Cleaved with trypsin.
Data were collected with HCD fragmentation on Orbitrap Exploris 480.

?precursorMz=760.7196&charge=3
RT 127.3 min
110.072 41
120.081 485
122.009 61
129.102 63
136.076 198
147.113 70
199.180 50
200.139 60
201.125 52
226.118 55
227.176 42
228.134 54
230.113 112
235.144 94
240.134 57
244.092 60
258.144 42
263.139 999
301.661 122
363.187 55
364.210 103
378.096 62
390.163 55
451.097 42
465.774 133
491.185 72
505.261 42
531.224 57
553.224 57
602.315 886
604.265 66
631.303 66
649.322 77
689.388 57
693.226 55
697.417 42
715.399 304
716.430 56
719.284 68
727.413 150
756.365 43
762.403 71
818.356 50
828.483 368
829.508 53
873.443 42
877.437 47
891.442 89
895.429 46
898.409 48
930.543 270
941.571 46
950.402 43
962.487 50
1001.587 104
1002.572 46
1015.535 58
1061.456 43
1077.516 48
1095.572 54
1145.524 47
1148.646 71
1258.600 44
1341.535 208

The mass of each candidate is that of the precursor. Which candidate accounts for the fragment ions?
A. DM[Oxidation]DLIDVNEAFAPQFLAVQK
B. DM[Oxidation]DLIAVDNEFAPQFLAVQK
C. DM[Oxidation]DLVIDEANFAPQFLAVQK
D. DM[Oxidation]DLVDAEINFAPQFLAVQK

Answer A: DM[Oxidation]DLIDVNEAFAPQFLAVQK. Matched b and y fragment ions: 11 for A, 8 for B, 8 for C and 7 for D.

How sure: good
Fragment assignments: 120.081 (F immonium); 129.102 (y1-H2O); 147.113 (y1); 258.144 (y2-NH3); 378.096 (b3); 465.774 (y8^2); 491.185 (b4); 604.265 (b5); 719.284 (b6); 818.356 (b7); 930.543 (y8); 1001.587 (y9); 1061.456 (b9); 1148.646 (y10)